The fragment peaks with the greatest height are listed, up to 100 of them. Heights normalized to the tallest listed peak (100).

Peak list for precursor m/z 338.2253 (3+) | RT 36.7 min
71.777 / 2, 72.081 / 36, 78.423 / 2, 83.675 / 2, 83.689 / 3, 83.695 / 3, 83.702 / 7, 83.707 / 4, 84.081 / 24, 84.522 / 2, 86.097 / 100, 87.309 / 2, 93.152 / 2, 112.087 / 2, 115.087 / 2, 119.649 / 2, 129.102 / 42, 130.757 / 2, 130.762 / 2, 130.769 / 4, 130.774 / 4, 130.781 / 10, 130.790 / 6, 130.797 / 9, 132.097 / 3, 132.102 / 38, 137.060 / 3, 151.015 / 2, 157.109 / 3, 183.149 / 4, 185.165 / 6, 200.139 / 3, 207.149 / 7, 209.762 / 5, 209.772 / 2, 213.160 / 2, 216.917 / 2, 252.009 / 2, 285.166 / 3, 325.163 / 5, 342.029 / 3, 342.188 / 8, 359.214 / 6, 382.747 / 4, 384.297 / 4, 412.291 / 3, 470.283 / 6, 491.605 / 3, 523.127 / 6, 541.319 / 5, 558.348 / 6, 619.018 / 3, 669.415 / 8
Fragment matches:
132.102 y1
285.166 b2
342.188 b3
470.283 b4
541.319 b5
669.415 b6
213.160 y2-H2O
325.163 b3-NH3
382.747 b7-H2O 2+
200.139 internal KA
412.291 internal AKLV
72.081 immonium V
84.081 immonium K-NH3
86.097 immonium L/I
112.087 immonium R-NH3
Possible sequences: {"RQGKAKLVI": "99%"}
Modifications: none | Formula: C45H85N15O11 | Calculated mass: 1011.6553 Da | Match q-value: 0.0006 | Protein match: Large ribosomal subunit protein eL30 (RPL30, P62888) | Location: 39-47 | Neutral mass: 1011.654 Da | Order not fixed by the main ion series: R1-Q2, L7-V8

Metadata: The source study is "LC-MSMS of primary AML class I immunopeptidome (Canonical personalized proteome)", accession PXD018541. The sample was sourced from Homo sapiens. The sample: material: leukemic blasts; clinical group: acute myeloid leukemia; extract: MHC class I peptides. The spectra come from peptides that were not subjected to protease digestion. Which instrument? Q Exactive HF.